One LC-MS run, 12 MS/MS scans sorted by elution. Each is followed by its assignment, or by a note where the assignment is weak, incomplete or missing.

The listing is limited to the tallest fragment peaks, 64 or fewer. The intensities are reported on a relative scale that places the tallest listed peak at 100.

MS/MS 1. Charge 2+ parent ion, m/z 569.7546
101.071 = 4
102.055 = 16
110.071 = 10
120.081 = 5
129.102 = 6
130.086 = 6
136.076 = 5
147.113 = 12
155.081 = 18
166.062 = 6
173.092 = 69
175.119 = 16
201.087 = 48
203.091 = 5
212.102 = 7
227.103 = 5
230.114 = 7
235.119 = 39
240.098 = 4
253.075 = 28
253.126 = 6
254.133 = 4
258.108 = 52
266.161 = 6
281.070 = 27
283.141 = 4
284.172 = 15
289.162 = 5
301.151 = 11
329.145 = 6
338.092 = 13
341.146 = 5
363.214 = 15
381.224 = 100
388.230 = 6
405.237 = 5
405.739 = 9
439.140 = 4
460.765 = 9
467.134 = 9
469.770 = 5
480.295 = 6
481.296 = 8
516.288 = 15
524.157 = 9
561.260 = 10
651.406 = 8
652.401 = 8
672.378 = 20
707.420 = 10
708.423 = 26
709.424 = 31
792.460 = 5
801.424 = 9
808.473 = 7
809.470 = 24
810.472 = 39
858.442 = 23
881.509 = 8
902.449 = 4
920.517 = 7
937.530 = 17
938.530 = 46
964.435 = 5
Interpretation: C(pyrocam)HGEGVQVNR
Est. probability: 0.75
Competing matches: none of these (0.25)
Matched peaks: 175.119 y1+, 289.162 y2+, 388.230 y3+, 516.288 y4+, 672.378 y6+, 801.424 y7+, 858.442 y8+, 281.070 b2+, 338.092 b3+, 467.134 b4+, 524.157 b5+, 253.075 a2+, 439.140 a4+, 101.071 immonium Q, 102.055 immonium E, 110.071 immonium H

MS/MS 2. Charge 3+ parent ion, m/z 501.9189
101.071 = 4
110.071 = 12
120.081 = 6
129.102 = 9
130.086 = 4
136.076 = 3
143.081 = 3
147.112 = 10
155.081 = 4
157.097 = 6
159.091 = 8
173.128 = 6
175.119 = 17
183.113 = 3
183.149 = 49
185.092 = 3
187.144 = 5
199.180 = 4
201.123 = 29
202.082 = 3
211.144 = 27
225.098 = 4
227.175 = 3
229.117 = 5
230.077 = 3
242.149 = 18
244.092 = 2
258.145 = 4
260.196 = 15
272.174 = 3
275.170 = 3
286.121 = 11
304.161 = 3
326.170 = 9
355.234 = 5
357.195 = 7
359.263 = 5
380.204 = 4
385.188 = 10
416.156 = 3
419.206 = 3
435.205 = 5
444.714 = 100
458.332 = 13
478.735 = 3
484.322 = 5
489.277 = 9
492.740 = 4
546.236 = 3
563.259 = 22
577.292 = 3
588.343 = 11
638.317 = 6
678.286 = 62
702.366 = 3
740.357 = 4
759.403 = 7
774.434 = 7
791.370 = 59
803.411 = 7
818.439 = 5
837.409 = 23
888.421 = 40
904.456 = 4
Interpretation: DLTISHPYATTER
Est. probability: 0.70
Competing matches: none of these (0.30)
Matched peaks: 175.119 y1+, 304.161 y2+, 577.292 y5+, 740.357 y6+, 837.409 y7+, 419.206 y7++, 638.317 y11++, 229.117 b2+, 478.735 y8-H2O++, 201.123 a2+, 110.071 immonium H, 136.076 immonium Y

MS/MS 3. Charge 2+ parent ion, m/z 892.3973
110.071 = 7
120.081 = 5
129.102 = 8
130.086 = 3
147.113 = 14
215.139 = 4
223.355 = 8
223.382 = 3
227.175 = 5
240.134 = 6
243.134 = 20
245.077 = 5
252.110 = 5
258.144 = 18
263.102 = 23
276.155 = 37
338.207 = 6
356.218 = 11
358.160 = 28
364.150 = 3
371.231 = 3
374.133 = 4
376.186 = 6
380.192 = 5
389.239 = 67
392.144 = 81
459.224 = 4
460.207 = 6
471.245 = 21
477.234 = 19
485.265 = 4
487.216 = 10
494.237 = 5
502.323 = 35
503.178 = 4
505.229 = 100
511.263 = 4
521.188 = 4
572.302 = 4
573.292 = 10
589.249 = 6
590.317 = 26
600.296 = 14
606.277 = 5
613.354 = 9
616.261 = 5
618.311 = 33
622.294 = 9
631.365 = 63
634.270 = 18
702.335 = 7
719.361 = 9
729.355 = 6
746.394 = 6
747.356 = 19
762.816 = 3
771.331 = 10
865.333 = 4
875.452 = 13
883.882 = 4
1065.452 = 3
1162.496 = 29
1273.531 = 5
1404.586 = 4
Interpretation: LEHNQPSISY(ph)IC(cam)SR
Est. probability: 0.60
Competing matches: none of these (0.40)
Matched peaks: 865.333 y6+, 1065.452 y8+, 1162.496 y9+, 1404.586 y11+, 771.331 y12++, 243.134 b2+, 380.192 b3+, 494.237 b4+, 622.294 b5+, 1273.531 y10-NH3+, 762.816 y12-NH3++, 616.261 b10-H2O++, 215.139 a2+, 883.882 precursor-NH3++, 110.071 immonium H

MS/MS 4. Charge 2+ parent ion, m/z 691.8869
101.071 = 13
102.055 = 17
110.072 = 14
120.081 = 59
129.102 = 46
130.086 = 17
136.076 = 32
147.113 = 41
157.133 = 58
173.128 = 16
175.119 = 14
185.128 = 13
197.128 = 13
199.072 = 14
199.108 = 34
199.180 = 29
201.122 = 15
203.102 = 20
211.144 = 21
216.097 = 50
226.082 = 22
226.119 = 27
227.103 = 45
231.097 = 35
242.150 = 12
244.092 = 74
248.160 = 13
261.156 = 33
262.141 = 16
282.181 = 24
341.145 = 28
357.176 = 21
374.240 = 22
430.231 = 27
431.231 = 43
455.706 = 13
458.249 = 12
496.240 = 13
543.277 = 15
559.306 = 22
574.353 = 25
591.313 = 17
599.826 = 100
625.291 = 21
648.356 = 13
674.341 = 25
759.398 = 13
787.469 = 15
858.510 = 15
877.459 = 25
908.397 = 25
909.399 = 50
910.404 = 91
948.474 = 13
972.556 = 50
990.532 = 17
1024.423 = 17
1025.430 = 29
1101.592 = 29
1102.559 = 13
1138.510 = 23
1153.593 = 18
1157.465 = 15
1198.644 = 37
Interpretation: AIPENANVTVLNK
Est. probability: 0.99
Calculated monoisotopic mass: 1381.7565 Da
Precursor error: +2.0 ppm
Order taken from the database: A1-I2, N7-V8, T9-V10
Matched peaks: 147.113 y1+, 261.156 y2+, 374.240 y3+, 574.353 y5+, 787.469 y7+, 858.510 y8+, 972.556 y9+, 1101.592 y10+, 1198.644 y11+, 599.826 y11++, 185.128 b2+, 282.181 b3+, 129.102 y1-H2O+, 130.086 y1-NH3+, 591.313 y11-NH3++, 157.133 a2+, 341.145 int(PEN), 625.291 int(PENANV), 102.055 immonium E

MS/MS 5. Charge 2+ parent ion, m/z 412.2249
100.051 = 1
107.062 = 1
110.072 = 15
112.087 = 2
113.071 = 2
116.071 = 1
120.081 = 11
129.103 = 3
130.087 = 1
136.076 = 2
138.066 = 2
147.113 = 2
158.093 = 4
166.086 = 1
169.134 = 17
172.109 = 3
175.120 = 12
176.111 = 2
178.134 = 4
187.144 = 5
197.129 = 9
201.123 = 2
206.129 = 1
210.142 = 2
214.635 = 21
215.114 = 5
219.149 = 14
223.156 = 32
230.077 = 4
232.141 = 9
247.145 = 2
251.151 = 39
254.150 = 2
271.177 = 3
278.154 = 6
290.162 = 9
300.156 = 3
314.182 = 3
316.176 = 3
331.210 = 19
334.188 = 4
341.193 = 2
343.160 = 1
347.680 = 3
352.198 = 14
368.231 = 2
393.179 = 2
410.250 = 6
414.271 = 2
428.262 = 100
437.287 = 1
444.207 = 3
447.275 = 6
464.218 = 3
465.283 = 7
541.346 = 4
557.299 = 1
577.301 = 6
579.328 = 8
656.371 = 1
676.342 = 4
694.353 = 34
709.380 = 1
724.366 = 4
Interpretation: VFLADMK
Est. probability: 0.90
Calculated monoisotopic mass: 822.4310 Da
Precursor error: +5.2 ppm
Order taken from the database: none
Matched peaks: 147.113 y1+, 278.154 y2+, 393.179 y3+, 464.218 y4+, 577.301 y5+, 724.366 y6+, 247.145 b2+, 129.103 y1-H2O+, 130.087 y1-NH3+, 219.149 a2+, 120.081 immonium F

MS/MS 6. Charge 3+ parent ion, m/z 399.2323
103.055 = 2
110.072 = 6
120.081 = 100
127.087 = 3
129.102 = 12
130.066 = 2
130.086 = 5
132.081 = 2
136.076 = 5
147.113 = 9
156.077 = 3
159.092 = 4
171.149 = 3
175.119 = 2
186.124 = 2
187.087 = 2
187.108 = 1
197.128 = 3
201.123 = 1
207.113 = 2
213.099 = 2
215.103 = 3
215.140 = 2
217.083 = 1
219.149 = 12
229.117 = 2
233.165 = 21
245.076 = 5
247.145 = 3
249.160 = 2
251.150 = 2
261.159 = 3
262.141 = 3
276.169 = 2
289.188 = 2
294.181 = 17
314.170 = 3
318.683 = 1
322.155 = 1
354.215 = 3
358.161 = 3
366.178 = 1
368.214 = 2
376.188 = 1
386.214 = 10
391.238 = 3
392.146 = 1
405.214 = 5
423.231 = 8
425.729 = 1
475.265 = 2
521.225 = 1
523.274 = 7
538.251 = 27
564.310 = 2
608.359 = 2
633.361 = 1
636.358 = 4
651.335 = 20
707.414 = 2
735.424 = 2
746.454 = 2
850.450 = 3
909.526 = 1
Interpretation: ELFVVGKPIGH
Est. probability: 0.50
Competing matches: VWYLNKPFK as its M+1 isotope (0.10); none of these (0.40)
More than one sequence is compatible with the scan.
Matched peaks for the leading candidate: 156.077 y1+, 213.099 y2+, 423.231 y4+, 276.169 y5++, 608.359 y6+, 707.414 y7+, 354.215 y7++, 215.140 a2+, 110.072 immonium H, 120.081 immonium F

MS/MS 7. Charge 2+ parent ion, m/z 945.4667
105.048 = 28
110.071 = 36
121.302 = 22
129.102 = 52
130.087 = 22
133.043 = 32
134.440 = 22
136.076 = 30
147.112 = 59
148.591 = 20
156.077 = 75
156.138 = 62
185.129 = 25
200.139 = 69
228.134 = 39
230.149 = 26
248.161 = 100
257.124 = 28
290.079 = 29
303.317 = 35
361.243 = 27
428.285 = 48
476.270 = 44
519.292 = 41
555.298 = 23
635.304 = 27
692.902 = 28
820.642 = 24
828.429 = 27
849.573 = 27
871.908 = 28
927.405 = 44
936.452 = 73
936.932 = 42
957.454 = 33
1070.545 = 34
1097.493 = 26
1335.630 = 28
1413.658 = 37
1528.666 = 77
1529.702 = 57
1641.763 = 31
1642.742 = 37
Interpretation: NLSELRDEINNDDITK as its M+1 isotope
Est. probability: 0.99
Calculated monoisotopic mass: 1887.9174 Da
Order taken from the database: N1-L2, S3-D7, N10-D12
Matched peaks: 147.112 y1+, 248.161 y2+, 361.243 y3+, 476.270 y4+, 228.134 b2+, 828.429 b7+, 957.454 b8+, 1070.545 b9+, 1413.658 b12+, 1528.666 b13+, 1641.763 b14+, 871.908 b15++, 129.102 y1-H2O+, 130.087 y1-NH3+, 230.149 y2-H2O+, 200.139 a2+, 936.452 precursor-NH3++

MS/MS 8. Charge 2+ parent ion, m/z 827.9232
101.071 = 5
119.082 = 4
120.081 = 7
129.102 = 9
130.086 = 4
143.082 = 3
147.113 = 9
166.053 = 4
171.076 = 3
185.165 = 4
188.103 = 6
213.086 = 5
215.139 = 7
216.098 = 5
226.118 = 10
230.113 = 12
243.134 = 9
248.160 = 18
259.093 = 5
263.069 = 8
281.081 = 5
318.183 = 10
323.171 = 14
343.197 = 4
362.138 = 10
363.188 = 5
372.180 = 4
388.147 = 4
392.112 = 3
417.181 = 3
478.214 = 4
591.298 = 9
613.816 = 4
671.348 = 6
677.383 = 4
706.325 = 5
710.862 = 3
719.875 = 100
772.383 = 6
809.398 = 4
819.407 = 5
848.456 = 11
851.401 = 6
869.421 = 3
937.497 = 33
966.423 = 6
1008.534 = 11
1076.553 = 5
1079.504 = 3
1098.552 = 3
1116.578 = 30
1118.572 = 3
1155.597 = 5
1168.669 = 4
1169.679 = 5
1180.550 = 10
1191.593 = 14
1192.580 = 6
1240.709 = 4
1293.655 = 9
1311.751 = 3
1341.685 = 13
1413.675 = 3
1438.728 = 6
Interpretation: NTPPQPSLLDIDDTK as its M+1 isotope
Est. probability: 0.99
Calculated monoisotopic mass: 1652.8257 Da
Order taken from the database: N1-T2, P4-Q5, P6-L8
Matched peaks: 147.113 y1+, 248.160 y2+, 363.188 y3+, 478.214 y4+, 591.298 y5+, 706.325 y6+, 819.407 y7+, 1116.578 y10+, 1341.685 y12+, 671.348 y12++, 719.875 y13++, 216.098 b2+, 129.102 y1-H2O+, 130.086 y1-NH3+, 613.816 y11-H2O++, 188.103 a2+, 226.118 int(PQ), 323.171 int(PPQ), 101.071 immonium Q

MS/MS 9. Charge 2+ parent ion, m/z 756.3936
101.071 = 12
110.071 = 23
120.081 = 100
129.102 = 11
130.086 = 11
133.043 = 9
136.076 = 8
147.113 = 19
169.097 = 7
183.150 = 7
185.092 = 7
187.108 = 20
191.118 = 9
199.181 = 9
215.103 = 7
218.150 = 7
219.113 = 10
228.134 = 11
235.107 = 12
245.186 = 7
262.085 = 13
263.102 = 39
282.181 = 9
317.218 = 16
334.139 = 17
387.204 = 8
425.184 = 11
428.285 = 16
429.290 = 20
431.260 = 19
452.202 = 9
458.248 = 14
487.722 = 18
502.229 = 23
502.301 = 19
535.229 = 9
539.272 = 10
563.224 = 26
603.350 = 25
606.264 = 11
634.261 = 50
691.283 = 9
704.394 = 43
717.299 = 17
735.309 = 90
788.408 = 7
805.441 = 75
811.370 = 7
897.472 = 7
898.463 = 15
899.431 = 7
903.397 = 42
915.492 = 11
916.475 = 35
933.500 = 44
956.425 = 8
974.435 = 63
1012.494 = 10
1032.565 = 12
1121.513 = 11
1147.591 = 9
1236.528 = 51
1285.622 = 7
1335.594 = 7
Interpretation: ILC(cam)LDSIAQTSYK
Est. probability: 0.70
Competing matches: none of these (0.30)
Matched peaks: 147.113 y1+, 897.472 y8+, 1012.494 y9+, 1285.622 y11+, 387.204 b3+, 129.102 y1-H2O+, 130.086 y1-NH3+, 199.181 a2+, 101.071 immonium Q, 133.043 immonium C(cam), 136.076 immonium Y

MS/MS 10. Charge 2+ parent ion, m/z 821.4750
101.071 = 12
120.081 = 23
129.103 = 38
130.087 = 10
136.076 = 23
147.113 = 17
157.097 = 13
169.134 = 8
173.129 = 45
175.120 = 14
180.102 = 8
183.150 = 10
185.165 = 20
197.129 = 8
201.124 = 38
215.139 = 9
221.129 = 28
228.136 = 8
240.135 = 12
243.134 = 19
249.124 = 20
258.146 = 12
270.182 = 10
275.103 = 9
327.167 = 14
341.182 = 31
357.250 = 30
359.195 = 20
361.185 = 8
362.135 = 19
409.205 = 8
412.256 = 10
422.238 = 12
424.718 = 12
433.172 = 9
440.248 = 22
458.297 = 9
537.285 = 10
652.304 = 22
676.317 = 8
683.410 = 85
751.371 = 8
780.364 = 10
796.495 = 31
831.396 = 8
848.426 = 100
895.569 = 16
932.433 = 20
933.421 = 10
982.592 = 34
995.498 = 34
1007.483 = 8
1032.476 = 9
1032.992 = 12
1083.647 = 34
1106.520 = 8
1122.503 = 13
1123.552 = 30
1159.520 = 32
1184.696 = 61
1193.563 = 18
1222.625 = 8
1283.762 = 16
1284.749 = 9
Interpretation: SLGTVTTSVLPQTPLK
Est. probability: 0.99
Calculated monoisotopic mass: 1640.9349 Da
Precursor error: +0.3 ppm
Order taken from the database: S1-L2, P11-Q12, P14-L15
Matched peaks: 147.113 y1+, 357.250 y3+, 458.297 y4+, 683.410 y6+, 796.495 y7+, 895.569 y8+, 982.592 y9+, 1083.647 y10+, 1184.696 y11+, 1283.762 y12+, 201.124 b2+, 258.146 b3+, 359.195 b4+, 129.103 y1-H2O+, 130.087 y1-NH3+, 240.135 b3-H2O+, 341.182 b4-H2O+, 440.248 b5-H2O+, 173.129 a2+, 327.167 int(PQT), 101.071 immonium Q

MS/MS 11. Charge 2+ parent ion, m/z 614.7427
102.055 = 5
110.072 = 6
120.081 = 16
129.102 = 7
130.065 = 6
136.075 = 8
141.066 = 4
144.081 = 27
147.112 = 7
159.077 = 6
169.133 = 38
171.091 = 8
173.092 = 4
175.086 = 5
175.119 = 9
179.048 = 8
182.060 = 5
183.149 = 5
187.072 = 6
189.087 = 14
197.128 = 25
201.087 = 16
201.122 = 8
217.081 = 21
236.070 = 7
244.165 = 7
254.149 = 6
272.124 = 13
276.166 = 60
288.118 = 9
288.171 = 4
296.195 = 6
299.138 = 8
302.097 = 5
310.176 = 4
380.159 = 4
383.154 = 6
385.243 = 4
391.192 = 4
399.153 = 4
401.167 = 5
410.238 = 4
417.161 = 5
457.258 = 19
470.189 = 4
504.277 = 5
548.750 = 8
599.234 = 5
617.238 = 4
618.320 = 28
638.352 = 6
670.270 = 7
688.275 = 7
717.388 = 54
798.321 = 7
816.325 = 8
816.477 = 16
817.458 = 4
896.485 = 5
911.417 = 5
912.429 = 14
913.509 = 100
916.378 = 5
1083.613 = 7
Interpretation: no peptide assigned

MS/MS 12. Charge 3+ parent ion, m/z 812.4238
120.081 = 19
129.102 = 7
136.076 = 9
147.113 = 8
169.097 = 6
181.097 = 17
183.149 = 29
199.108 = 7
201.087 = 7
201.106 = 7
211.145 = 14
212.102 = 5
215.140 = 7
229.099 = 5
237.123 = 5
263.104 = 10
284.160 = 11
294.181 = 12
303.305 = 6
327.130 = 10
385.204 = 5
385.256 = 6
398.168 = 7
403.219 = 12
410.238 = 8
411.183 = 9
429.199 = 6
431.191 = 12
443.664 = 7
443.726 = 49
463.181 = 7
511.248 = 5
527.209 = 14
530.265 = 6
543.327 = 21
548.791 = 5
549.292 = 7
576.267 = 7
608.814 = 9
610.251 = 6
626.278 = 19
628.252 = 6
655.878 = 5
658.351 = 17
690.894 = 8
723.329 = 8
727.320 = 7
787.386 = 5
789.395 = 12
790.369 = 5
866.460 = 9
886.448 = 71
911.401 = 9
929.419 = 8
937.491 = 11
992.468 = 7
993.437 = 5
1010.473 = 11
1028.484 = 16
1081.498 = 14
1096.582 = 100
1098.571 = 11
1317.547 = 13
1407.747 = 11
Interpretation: STLTPNDAEVPTIPLPMDGTPLR
Est. probability: 0.90
Calculated monoisotopic mass: 2434.2414 Da
Precursor error: +3.4 ppm
Order taken from the database: S1-T4, P5-E9, P11-I13, P14-L15, G19-T20, P21-R23
Matched peaks: 385.256 y3+, 543.327 y5+, 658.351 y6+, 789.395 y7+, 886.448 y8+, 443.726 y8++, 1096.582 y10+, 548.791 y10++, 1407.747 y13+, 403.219 b4+, 929.419 b9+, 1028.484 b10+, 284.160 b3-H2O+, 385.204 b4-H2O+, 911.401 b9-H2O+, 1010.473 b10-H2O+, 181.097 int(TP-H2O), 183.149 int(IP-CO), 199.108 int(TP), 201.087 int(AE), 201.106 int(PM-CO), 211.145 int(IP), 212.102 int(PN), 215.140 int(TL), 229.099 int(PM), 327.130 int(PND), 398.168 int(PNDA), 527.209 int(PNDAE), 626.278 int(PNDAEV), 549.292 y10++ 13C

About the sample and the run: Proteins were proteolysed with trypsin. The fragments were produced by HCD.